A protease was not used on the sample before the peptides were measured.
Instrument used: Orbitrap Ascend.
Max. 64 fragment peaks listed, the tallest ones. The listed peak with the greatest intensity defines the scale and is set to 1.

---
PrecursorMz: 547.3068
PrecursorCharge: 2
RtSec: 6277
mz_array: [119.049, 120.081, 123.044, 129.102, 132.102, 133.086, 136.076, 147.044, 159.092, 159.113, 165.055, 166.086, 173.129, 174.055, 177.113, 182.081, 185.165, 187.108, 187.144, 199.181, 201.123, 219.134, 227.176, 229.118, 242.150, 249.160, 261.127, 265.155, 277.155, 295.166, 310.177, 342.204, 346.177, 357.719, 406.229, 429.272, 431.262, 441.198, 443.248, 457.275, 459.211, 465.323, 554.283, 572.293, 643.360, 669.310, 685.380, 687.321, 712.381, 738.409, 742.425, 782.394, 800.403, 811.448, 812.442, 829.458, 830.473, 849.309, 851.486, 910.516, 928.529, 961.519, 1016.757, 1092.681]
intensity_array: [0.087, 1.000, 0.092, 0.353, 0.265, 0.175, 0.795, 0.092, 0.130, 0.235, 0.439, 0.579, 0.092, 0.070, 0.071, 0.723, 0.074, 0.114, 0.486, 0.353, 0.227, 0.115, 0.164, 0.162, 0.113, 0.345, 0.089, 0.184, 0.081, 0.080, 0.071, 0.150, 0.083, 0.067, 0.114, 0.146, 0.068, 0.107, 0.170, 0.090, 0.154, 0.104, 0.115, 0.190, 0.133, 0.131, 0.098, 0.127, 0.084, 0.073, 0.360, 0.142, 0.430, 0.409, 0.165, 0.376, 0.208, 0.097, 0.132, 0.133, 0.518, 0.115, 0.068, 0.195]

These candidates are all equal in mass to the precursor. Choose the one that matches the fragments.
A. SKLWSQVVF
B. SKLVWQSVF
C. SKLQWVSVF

Best fit: C
Totals of matched b and y ions: 4 for A, 5 for B and 7 for C.

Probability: 0.98
Fragment assignments: 166.086 -> y(1)+; 265.155 -> y(2)+; 457.275 -> b(4)+; 643.360 -> b(5)+; 742.425 -> b(6)+; 829.458 -> b(7)+; 928.529 -> b(8)+; 811.448 -> b(7)-H2O+; 406.229 -> b(7)-H2O++; 910.516 -> b(8)-H2O+; 120.081 -> Imm-F; 159.092 -> Imm-W